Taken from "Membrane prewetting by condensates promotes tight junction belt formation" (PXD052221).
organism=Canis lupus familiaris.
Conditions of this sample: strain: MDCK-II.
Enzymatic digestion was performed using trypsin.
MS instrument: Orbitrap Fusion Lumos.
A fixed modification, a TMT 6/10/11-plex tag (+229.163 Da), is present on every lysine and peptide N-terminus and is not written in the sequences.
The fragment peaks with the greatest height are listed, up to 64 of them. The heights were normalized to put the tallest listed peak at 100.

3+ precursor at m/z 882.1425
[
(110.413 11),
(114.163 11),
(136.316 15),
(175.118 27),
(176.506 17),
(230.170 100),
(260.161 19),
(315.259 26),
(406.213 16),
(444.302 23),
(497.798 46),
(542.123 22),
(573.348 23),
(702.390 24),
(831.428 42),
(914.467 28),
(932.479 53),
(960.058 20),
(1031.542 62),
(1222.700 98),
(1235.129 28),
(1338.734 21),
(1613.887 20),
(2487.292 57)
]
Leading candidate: LTEEETVYLDLDKVEAYR - 0.99
Mods: only the fixed ones; Formula: C113[13C]8H192N24[15N]2O39; Share of listed intensity explained: 71%; Cleavages seen: 9 of 17; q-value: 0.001; Measured neutral mass: 2643.406 Da; Order not fixed by the main ion series: L1-T2, Y8-D10, L11-D12, K13-Y17
Peaks accounted for: 230.17 cleaved tag, 1222.70 y8+, 1031.54 b7+, 932.48 b6+, 497.80 y6++, 831.43 b5+, 914.47 b6-H2O+, 175.12 y1+, 315.26 a1+, 702.39 b4+, 573.35 b3+, 444.30 b2+, 1613.89 y11+